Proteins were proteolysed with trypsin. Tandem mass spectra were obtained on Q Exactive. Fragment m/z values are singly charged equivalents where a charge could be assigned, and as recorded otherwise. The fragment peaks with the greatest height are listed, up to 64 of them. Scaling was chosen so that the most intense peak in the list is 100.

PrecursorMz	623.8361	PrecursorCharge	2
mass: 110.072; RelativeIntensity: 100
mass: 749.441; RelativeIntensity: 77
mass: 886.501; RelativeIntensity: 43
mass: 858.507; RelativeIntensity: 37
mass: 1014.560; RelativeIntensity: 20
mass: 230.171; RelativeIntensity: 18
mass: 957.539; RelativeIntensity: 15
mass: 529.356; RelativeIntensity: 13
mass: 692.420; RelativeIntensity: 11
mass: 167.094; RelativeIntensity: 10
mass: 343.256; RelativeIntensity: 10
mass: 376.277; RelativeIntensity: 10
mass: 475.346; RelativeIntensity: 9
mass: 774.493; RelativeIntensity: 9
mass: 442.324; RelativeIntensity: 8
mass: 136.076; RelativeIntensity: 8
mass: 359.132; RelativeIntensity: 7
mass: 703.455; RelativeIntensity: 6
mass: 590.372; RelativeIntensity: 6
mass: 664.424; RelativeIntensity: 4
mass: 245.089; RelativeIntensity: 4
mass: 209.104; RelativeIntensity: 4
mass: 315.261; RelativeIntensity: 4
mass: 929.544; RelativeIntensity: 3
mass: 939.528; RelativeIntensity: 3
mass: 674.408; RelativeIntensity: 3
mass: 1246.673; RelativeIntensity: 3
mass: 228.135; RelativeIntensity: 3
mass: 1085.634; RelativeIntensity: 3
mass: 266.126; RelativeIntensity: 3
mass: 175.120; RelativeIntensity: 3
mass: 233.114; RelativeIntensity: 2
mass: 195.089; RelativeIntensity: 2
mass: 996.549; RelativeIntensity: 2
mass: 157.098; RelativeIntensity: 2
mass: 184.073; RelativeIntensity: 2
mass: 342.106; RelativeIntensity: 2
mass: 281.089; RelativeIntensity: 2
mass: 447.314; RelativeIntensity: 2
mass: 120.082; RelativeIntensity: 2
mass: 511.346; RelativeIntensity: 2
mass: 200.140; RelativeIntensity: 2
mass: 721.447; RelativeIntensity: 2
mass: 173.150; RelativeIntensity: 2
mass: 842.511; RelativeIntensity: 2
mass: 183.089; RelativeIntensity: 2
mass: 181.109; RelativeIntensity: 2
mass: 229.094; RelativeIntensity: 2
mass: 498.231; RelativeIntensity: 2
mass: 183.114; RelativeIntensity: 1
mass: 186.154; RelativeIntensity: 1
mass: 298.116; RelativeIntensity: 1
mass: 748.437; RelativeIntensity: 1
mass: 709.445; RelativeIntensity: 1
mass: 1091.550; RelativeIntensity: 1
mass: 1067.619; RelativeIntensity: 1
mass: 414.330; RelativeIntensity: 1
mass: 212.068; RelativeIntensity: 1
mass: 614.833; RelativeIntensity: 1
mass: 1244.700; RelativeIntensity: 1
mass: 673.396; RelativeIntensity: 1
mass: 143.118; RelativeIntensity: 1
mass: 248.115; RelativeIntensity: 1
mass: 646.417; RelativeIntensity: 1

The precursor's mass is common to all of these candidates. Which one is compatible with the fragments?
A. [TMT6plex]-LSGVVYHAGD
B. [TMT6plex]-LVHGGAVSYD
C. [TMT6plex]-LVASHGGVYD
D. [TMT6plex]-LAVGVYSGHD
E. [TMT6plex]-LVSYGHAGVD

E
Matched b and y ions stand at 1 for A, 2 for B, 2 for C, 1 for D and 10 for E.

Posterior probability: 0.99
Matched peaks: H immonium (110.072) | Y immonium (136.076) | int. GV (157.098) | int. GH-28 (167.094) | int. HA-28 (181.109) | int. GH (195.089) | int. HA (209.104) | int. AGV (228.135) | whole tag (230.171) | y2 (233.114) | int. GHA (266.126) | a1 (315.261) | b1 (343.256) | a2 (414.330) | b2 (442.324) | y5 (498.231) | b3-18 (511.346) | b3 (529.356) | p-18^2 (614.833) | a4 (664.424) | b4-18 (674.408) | b4 (692.420) | a5 (721.447) | b5 (749.441) | a6 (858.507) | b6 (886.501) | a7 (929.544) | b7-18 (939.528) | b7 (957.539) | b8-18 (996.549) | b8 (1014.560) | p (1246.673)